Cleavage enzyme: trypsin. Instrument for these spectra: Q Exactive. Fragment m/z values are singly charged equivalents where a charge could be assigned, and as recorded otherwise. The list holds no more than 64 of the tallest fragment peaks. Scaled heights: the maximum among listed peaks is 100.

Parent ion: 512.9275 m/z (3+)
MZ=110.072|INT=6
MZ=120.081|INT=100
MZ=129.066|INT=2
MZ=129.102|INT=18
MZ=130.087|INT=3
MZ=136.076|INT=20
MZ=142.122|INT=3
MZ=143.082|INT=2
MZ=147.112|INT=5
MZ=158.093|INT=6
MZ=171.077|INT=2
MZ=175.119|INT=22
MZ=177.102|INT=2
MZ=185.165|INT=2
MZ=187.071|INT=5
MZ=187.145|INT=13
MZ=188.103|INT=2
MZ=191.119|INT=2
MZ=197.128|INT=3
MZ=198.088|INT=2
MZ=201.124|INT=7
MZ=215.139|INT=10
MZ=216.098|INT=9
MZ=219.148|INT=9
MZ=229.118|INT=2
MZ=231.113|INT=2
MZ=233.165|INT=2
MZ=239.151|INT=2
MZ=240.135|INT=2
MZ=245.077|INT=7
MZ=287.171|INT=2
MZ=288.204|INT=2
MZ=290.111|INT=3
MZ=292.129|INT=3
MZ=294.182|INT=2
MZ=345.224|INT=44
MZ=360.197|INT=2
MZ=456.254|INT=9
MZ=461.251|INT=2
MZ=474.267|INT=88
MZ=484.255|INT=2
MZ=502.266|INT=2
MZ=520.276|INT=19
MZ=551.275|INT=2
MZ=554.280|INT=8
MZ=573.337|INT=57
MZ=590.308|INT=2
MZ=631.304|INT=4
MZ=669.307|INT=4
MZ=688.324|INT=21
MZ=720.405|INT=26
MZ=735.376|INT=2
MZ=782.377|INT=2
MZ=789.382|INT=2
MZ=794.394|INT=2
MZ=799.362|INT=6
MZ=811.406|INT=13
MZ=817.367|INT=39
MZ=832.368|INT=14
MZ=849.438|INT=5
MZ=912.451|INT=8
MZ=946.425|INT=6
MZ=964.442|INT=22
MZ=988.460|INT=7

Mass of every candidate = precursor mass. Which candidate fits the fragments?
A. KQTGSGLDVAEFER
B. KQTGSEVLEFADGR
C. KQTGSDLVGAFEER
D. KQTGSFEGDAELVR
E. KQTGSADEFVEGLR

E - KQTGSADEFVEGLR. Matched ions (b and y): 2 for A, 3 for B, 2 for C, 3 for D and 12 for E.

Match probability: 99%
What each peak is: 175.119 y1; 288.204 y2; 345.224 y3; 474.267 y4; 573.337 y5; 287.171 y5^2; 720.405 y6; 849.438 y7; 502.266 b5; 688.324 b7; 817.367 b8; 964.442 b9; 158.093 y1-17; 456.254 y4-18; 239.151 b2-18; 240.135 b2-17; 120.081 b2-18^2; 484.255 b5-18; 799.362 b8-18; 946.425 b9-18; 187.071 internal AD; 198.088 internal GSA-18; 201.124 internal VE-28; 216.098 internal GSA; 229.118 internal VE; 245.077 internal DE